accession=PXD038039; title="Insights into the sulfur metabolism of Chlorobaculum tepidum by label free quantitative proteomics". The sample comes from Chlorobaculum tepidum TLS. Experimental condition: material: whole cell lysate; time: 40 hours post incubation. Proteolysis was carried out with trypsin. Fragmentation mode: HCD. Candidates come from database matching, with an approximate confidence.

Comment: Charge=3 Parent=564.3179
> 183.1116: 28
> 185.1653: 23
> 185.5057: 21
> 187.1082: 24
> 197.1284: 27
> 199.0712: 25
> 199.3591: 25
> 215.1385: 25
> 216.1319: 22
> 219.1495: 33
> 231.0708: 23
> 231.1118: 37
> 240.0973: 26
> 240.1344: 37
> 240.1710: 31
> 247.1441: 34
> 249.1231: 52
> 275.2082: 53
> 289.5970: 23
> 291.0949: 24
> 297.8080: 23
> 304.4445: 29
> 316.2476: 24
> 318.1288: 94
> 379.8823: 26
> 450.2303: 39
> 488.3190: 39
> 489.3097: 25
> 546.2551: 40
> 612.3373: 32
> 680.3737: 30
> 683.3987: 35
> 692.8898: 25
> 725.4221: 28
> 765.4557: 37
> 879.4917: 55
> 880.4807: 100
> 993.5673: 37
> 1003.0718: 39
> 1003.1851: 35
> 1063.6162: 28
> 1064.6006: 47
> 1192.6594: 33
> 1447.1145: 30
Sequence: IGTVQQAIDYIVN(+0.98)KK (95%)
Elemental formula: C76H127N19O24; Source protein: Acyl carrier protein (acpP, Q8KAN9); Taxon: Chlorobaculum tepidum; Residues whose order the peaks leave open: I1-Q5, Y10-I11, V12-N13
Assignments: y3-NH3++ = 187.1082; y2 = 275.2082; y4 = 489.3097; b7-H2O = 680.3737; y6 = 765.4557; y7 = 880.4807; y8 = 993.5673; y9 = 1064.6006; y10 = 1192.6594